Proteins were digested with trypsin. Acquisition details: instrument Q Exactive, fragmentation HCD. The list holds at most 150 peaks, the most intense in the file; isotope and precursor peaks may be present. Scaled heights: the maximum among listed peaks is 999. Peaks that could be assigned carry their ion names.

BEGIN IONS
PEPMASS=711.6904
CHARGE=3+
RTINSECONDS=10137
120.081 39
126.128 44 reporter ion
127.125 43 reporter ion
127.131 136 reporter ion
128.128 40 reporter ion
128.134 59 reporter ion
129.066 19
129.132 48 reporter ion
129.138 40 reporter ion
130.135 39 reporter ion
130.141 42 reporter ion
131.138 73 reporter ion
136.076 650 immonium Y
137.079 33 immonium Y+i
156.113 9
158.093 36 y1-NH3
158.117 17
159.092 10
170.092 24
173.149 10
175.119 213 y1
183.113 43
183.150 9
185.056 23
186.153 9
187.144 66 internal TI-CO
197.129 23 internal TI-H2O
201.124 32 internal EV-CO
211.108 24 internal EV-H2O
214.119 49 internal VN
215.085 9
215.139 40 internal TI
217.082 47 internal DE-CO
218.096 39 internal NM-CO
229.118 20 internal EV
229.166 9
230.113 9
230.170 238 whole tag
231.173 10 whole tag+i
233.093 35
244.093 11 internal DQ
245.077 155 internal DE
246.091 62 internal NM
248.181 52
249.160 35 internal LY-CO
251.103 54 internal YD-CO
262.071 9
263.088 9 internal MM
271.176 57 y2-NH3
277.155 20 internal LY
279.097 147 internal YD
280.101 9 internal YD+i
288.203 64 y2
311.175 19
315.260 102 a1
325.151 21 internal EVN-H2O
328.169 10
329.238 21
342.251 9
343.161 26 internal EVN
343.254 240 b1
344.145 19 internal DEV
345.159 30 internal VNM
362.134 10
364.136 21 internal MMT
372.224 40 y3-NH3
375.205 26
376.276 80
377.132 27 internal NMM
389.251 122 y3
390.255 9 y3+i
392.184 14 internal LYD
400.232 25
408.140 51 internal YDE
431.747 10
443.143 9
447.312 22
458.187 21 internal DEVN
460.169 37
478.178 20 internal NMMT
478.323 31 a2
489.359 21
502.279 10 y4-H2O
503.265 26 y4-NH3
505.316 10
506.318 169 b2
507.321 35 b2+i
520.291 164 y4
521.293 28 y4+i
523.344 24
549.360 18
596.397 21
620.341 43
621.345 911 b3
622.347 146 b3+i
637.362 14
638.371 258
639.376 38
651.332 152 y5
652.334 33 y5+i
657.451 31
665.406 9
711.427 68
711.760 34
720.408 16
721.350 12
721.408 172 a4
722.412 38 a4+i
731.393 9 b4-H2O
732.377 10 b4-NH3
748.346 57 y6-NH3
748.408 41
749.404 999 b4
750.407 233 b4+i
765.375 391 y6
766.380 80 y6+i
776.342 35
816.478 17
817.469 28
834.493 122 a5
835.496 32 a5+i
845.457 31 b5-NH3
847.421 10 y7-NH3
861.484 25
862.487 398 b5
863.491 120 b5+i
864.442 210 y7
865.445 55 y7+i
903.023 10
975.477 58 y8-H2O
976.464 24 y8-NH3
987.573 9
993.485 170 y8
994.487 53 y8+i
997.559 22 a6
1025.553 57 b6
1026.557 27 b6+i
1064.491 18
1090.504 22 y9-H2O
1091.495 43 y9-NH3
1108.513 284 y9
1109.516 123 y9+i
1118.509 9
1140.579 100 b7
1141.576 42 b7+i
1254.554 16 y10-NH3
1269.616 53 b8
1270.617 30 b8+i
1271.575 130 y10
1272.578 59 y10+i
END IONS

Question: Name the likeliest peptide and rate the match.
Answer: [+229.1629]-IYDQLYDEVNMMTIR, high

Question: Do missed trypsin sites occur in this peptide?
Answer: The peptide contains none.